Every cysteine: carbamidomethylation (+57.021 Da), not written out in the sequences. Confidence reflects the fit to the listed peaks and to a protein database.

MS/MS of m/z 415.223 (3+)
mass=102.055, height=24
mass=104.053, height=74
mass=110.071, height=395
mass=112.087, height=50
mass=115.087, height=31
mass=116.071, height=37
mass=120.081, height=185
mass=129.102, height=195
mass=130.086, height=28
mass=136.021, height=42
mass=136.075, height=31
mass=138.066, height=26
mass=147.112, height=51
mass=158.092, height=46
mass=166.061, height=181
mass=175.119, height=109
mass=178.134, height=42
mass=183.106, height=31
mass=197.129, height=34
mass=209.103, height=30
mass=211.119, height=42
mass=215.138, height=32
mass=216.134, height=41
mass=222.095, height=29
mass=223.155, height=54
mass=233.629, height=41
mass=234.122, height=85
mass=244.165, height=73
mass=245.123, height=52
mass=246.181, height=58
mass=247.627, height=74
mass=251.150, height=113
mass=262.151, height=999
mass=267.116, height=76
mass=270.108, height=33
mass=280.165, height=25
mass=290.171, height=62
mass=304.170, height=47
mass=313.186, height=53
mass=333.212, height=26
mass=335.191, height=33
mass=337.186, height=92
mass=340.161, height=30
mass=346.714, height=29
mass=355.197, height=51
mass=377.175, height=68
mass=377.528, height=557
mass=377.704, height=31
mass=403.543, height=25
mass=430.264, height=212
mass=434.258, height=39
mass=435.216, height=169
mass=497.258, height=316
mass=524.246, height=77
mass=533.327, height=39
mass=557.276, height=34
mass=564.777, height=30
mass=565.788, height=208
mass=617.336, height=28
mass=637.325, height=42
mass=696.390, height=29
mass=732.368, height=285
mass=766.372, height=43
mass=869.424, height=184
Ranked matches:
1. IHAREIFDSR	almost certain
Monoisotopic mass: 1242.6469 Da | Explained intensity: 55% | Backbone bonds with an ion: 8 of 9 | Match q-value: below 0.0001 | Source protein: Alpha-enolase (ENO1, P06733) | Residues: 6-15 | Observed mass: 1242.647 Da
Fragment ions:
y1+: 175.119
y2+: 262.151
y3+: 377.175
y4+: 524.246
y5+: 637.325
y6+: 766.372
y8++: 497.258
y9++: 565.788
y9+++: 377.528
b2+: 251.150
b5++: 304.170
y1-NH3+: 158.092
y2-NH3+: 245.123
y9-NH3++: 557.276
a2+: 223.155
HA internal: 209.103
imm(E): 102.055
imm(H): 110.071
imm(R-NH3): 112.087
imm(F): 120.081

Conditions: Organism: Homo sapiens. The study examines PRMT5, a symmetric arginine dimethyltransferase, and its interacting nuclear and mitochondrial proteins in human cells, and evaluates arginine methylation of these partners. For digestion, trypsin was used. Setup: Orbitrap Exploris 240, HCD.